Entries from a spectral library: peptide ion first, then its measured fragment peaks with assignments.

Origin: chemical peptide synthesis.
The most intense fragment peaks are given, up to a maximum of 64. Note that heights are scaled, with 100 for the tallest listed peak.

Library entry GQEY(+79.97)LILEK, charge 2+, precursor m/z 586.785
pk 111.044 6
pk 122.455 3
pk 127.997 3
pk 129.066 25
pk 129.102 27 "y1-H2O"
pk 130.086 18 "y1-NH3"
pk 131.070 6
pk 133.086 68
pk 138.446 4
pk 141.066 19
pk 147.113 52 "y1"
pk 152.034 7
pk 153.839 4
pk 155.070 22
pk 158.093 4 "a2"
pk 169.061 57 "b2-NH3"
pk 175.096 6
pk 177.112 17
pk 186.087 84 "b2"
pk 198.486 4
pk 227.176 7 "internal-LI"
pk 240.134 5
pk 243.134 5 "internal-LE"
pk 258.145 33 "y2-H2O"
pk 261.134 5
pk 276.155 54 "y2"
pk 293.074 5
pk 315.129 7 "b3"
pk 373.077 5 "internal-EY(+79.97)"
pk 389.239 96 "y3"
pk 419.273 5
pk 440.160 5
pk 468.154 25 "internal-EY(+79.97)L-H2O"
pk 470.208 6 "internal-Y(+79.97)LI"
pk 484.110 18
pk 486.164 18 "internal-EY(+79.97)L"
pk 502.323 34 "y4"
pk 523.122 6
pk 537.824 6
pk 549.267 10 "y8-H2O++"
pk 560.263 6
pk 560.760 9
pk 561.623 5
pk 567.927 7
pk 569.265 66
pk 569.323 15
pk 578.269 22 "precursor-NH3++"
pk 581.236 20
pk 597.193 6
pk 599.247 22 "internal-EY(+79.97)LI"
pk 615.407 29 "y5"
pk 619.892 6
pk 636.205 25
pk 654.218 6 "b5-NH3"
pk 749.295 7
pk 767.299 7 "b6-NH3"
pk 858.436 57 "y6"
pk 969.464 41 "y7-H2O"
pk 987.476 100 "y7"
pk 1149.782 6
Confidence: 0.99